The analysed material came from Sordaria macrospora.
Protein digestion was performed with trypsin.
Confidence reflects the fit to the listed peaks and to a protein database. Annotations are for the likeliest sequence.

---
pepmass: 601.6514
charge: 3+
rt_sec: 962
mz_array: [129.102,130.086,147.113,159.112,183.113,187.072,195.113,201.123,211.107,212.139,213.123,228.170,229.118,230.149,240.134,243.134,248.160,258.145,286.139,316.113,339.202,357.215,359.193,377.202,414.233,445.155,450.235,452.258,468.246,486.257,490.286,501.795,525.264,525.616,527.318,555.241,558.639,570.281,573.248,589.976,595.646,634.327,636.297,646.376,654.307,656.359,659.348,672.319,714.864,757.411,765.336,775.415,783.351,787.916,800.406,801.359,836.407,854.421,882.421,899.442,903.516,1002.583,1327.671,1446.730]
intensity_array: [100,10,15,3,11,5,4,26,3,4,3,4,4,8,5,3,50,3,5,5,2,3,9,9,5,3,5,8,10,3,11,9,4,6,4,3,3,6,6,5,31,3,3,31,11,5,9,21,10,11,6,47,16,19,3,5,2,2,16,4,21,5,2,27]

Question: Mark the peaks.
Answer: y1 at 147.113, y2 at 248.160, y3 at 377.202, y4 at 490.286, y6 at 646.376, y7 at 775.415, y8 at 903.516, y8^2 at 452.258, y9 at 1002.583, y9^2 at 501.795, y12^2 at 659.348, y13 at 1446.730, y14^2 at 787.916, y14^3 at 525.616, y15^3 at 558.639, b2 at 229.118, b3 at 357.215, b4 at 486.257, b6 at 672.319, b7 at 801.359, y1-H2O at 129.102, y1-NH3 at 130.086, y2-H2O at 230.149, y3-H2O at 359.193, y7-H2O at 757.411, y13-H2O^2 at 714.864, b2-H2O at 211.107, b3-H2O at 339.202, b4-H2O at 468.246, b5-H2O at 525.264, b6-H2O at 654.307, b7-H2O at 783.351, b8-H2O at 882.421, b10-H2O^2 at 570.281, a2 at 201.123, parent-H2O^3 at 595.646, internal EG at 187.072, internal VK at 228.170, internal KE-H2O at 240.134, internal IE at 243.134, internal KE at 258.145, internal EGV at 286.139, internal EGE at 316.113, internal VKEG at 414.233, internal EGEE at 445.155

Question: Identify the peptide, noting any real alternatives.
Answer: EVKEGEEVKEGVIETK
Confidence: 99%